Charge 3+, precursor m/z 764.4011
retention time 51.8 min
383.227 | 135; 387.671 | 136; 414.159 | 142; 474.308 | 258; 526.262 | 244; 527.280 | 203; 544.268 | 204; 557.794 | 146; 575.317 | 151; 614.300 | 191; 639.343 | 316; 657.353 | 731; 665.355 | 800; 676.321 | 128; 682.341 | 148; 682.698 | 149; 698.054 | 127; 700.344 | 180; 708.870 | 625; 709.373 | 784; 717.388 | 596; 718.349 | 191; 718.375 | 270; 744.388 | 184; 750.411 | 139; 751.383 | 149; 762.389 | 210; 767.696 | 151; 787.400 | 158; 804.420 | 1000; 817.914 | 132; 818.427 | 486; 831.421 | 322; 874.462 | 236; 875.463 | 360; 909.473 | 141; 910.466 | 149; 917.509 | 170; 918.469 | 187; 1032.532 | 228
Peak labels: 414.159 b5-17; 474.308 y4; 526.262 b6-18; 544.268 b6; 639.343 b7-18; 657.353 b7; 665.355 y12^2; 708.870 y13^2; 709.373 y13^2 iso1; 717.388 y6; 744.388 y14^2; 787.400 b8-17; 804.420 b8; 817.914 y15^2; 874.462 y16^2; 875.463 b9; 917.509 y8; 1032.532 y9
Proposed peptides: {"GSAQSIIFASPSIDISNEVLSR": "90%"}
Elemental formula: C99H163N27O35; Monoisotopic mass: 2290.1805 Da; Precursor error: +0.4 ppm; Cleavages seen: 9 of 21; Precursor neutral mass: 2290.181 Da; Order not shown by the fragments: G1-I6, P11-I13, I15-S16, N17-E18, V19-R22

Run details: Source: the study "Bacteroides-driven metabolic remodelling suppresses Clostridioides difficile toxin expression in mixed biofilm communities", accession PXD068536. The sample originates from Phocaeicola dorei CL02T00C15. Sample details: strain: CL02T00C15; medium: SAB+ broth. Digest: trypsin. MS instrument: timsTOF Pro.